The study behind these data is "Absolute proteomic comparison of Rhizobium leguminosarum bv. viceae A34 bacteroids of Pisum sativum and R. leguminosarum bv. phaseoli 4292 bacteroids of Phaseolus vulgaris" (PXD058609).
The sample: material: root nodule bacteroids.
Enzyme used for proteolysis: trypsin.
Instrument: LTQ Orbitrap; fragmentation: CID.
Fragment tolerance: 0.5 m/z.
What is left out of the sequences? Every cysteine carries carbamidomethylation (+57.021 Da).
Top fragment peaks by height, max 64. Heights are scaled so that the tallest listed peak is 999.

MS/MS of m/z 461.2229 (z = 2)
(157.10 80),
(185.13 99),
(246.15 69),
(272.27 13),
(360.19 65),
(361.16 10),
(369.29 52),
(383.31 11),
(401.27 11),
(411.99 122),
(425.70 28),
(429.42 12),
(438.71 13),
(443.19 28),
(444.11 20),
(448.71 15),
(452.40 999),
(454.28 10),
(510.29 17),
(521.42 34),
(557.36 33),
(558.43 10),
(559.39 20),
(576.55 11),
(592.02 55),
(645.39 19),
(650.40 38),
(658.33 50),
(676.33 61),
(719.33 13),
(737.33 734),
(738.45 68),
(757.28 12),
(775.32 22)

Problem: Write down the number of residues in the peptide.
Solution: It contains 8 residues.

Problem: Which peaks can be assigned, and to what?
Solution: 246.15 = y2 +VK; 521.42 = y4 +CD; 650.40 = y5 +E; 737.33 = y6 +S; 369.29 = y6++; 425.70 = y7++ +L; 185.13 = b2 +AL; 676.33 = b6; 775.32 = b7 +V; 658.33 = b6-H2O; 157.10 = a2; 452.40 = parent-H2O++; 738.45 = y6 isotope

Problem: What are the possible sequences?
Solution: ALSECDVK, very strong

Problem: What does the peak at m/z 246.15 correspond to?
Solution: Ion y2 is the peak at m/z 246.15: the last 2 residues (VK), charge 1+.